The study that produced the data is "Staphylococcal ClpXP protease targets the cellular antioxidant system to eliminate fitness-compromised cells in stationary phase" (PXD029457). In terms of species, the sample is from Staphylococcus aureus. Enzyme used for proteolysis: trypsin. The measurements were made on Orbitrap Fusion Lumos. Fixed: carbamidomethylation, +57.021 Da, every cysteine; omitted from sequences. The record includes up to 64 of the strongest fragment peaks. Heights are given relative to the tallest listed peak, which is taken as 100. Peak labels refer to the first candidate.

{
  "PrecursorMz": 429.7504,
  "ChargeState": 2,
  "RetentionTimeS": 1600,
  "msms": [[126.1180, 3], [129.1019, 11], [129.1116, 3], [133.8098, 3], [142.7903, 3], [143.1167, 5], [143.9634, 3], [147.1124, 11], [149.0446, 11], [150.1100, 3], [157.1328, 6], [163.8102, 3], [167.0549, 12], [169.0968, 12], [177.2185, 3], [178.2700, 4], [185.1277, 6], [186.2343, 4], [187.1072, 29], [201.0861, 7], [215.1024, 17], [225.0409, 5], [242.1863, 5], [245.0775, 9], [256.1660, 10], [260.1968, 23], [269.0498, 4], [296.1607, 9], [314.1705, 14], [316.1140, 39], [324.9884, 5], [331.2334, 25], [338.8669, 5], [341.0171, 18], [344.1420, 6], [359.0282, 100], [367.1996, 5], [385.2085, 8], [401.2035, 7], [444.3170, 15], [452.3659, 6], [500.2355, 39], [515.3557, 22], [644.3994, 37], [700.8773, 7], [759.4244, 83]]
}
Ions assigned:
759.4244 y7+
316.1140 internal DEA
644.3994 y6+
187.1072 a2+
331.2334 y3+
260.1968 y2+
515.3557 y5+
215.1024 b2+
444.3170 y4+
314.1705 internal EAL
147.1124 y1+
129.1019 y1-H2O+
256.1660 internal ALA
296.1607 internal EAL-H2O
245.0775 internal DE
385.2085 internal EALA
201.0861 internal EA
157.1328 internal AL-CO
185.1277 internal AL
344.1420 b3+
242.1863 y2-H2O+
Proposed peptide: VDEALALK
Certainty: 0.99
Also possible: none found
Molecular formula: C38H67N9O13
Calculated monoisotopic mass: 857.4858 Da
Mass error: +0.5 ppm
Matched intensity: 59%
Cleavages seen: 7 of 7
Source protein: Small ribosomal subunit protein bS16 (rpsP, P66439)
Neutral mass: 857.486 Da